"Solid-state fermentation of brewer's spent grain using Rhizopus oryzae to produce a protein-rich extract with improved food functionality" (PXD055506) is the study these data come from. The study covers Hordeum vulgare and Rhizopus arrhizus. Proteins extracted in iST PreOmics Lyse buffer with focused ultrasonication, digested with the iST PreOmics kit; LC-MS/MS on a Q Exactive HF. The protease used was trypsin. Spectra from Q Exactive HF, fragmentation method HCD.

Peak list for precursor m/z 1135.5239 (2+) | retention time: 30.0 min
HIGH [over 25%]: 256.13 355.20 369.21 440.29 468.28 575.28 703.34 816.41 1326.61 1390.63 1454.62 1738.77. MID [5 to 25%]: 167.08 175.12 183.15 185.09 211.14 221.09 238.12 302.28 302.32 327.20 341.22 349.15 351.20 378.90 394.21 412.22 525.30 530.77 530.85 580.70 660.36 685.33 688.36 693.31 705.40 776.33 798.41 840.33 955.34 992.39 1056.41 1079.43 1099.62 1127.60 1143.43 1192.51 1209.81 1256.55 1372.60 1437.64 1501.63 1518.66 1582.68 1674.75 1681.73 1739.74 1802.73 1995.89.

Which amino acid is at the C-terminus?
The residue is arginine (R).

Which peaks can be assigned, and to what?
mz,ion
175.12,y1
183.15,a2
211.14,b2
238.12,int. PSA-H2O
256.13,int. PSA
341.22,a4
349.15,int. GYQ
351.20,b4-H2O
355.20,int. PSAV
369.21,b4
412.22,int. PSAVG
440.29,a5
468.28,b5
525.30,b6
575.28,int. PSAVGY
688.36,b7
693.31,y6
776.33,y7-CH4SO
798.41,b8-H2O
816.41,b8
840.33,y7
955.34,y8
1056.41,y9
1127.60,b11
1143.43,y10
1256.55,y11
1390.63,y13-CH4SO
1454.62,y13
1582.68,y14
1674.75,b17-NH3
1738.77,y16-CH4SO
1802.73,y16
1995.89,y19-CH4SO

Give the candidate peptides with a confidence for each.
IPSAVGYQPTLSTDM[Oxidation]GGM[Oxidation]QER, 99%